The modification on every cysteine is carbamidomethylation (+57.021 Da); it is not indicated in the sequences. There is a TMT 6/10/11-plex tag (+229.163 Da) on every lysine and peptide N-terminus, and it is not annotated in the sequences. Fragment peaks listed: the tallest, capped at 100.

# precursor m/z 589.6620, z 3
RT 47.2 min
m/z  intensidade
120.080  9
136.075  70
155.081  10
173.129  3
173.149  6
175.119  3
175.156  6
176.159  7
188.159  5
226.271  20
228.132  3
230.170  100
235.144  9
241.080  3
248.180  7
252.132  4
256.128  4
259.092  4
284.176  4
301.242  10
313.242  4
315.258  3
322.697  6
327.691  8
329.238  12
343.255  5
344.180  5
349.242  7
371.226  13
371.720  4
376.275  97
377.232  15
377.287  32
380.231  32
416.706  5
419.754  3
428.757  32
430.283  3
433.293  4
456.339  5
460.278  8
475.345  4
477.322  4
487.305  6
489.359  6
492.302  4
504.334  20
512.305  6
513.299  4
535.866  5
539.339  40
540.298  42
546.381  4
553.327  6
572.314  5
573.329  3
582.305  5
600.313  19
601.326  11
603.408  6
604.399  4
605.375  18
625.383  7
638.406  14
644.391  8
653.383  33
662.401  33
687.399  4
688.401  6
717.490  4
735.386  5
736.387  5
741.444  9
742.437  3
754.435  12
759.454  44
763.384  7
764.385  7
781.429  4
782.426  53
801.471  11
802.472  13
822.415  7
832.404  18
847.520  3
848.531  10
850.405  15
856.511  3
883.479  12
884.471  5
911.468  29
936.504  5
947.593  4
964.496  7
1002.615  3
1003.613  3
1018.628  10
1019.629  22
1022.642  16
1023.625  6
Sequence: FYLEEPPGTQK
Estimated probability: 0.99
Molecular formula: C77[13C]8H129N15[15N]2O23; Bond coverage: 9 of 10; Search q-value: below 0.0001; Neutral mass: 1765.964 Da
Ions assigned:
- 120.080: Imm-F
- 136.075: Imm-Y
- 155.081: internal PG
- 230.170: tag ion
- 241.080: internal EE-H2O
- 252.132: internal PPG
- 256.128: internal PGT
- 259.092: internal EE
- 322.697: y4-H2O++
- 349.242: a1
- 371.226: y5-H2O++
- 371.720: y5-NH3++
- 376.275: y1
- 380.231: y5++
- 419.754: y6-H2O++
- 428.757: y6++
- 487.305: y2-NH3
- 504.334: y2
- 512.305: a2
- 540.298: b2
- 605.375: y3
- 625.383: a3
- 644.391: y4-H2O
- 653.383: b3
- 662.401: y4
- 741.444: y5-H2O
- 754.435: a4
- 759.454: y5
- 782.426: b4
- 856.511: y6
- 883.479: a5
- 911.468: b5

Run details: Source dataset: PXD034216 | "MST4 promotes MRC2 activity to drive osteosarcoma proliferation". Organism: Homo sapiens. The sample: strain: SaOS-2; material: osteosarcoma cells; tmt mix: MST4 overexpression and empty vector control, three replicates each. The proteins had been digested by trypsin. Note that the data were acquired on Orbitrap Fusion with HCD fragmentation.